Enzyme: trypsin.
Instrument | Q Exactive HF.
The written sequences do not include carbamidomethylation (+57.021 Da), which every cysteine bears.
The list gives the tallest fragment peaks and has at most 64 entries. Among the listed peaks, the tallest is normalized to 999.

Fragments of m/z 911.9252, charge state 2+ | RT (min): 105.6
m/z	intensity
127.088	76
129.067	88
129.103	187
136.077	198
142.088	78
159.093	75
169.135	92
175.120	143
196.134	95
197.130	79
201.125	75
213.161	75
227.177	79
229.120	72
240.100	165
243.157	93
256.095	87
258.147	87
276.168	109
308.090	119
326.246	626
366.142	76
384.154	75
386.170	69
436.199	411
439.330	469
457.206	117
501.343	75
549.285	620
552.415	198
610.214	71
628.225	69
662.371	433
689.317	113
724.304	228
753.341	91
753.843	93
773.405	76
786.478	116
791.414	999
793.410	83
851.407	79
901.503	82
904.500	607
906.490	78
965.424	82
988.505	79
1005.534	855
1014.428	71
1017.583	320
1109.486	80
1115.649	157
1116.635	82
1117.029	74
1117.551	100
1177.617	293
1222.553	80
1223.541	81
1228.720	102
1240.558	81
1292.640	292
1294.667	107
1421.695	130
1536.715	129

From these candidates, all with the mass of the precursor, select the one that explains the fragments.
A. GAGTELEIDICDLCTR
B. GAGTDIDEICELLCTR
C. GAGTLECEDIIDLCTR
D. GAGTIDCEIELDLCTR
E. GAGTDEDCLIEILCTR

Best fit: E

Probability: 99%
Peaks accounted for: 791.41 is y6, 549.29 is y4, 904.50 is y7, 662.37 is y5, 436.20 is y3, 1017.58 is y8, 1177.62 is y9, 1292.64 is y10, 175.12 is y1, 1421.70 is y11, 1536.72 is y12, 276.17 is y2, 129.07 is b2, 227.18 is internal-LI, 773.41 is y6-H2O, 384.15 is b5-H2O, 1014.43 is b10-H2O, 628.23 is b7-H2O